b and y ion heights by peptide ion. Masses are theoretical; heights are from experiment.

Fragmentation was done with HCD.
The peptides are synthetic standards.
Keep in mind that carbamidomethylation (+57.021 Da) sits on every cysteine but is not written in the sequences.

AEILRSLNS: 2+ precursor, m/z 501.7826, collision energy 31
106.050	8	y1
201.087	66	b2
220.093	11	y2
314.171	12	b3
576.310	20	y5
583.356	9	b5
670.388	11	b6
689.394	67	y6
783.472	23	b7
802.478	100	y7
897.515	13	b8
931.521	4	y8

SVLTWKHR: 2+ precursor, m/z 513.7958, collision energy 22
175.119	20	y1
187.108	31	b2
300.192	14	b3
312.178	46	y2
364.204	21	y5 2+
401.239	13	b4
420.746	100	y6 2+
440.273	16	y3
470.280	6	y7 2+
587.319	6	b5
626.352	26	y4
715.414	8	b6
727.400	38	y5
840.484	31	y6

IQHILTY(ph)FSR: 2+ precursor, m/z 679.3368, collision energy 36
175.119	11	y1
242.150	5	b2
262.151	5	y2
379.209	43	b3
409.219	4	y3
492.293	5	b4
558.766	17	y8 2+
652.249	8	y4
753.297	30	y5
866.381	100	y6
979.465	51	y7
1116.524	25	y8

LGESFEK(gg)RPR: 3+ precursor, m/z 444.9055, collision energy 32
171.113	4	b2
175.119	1	y1
272.172	3	y2
335.709	7	y4 2+
473.764	3	y6 2+
517.281	19	y7 2+
581.802	19	y8 2+
610.313	100	y9 2+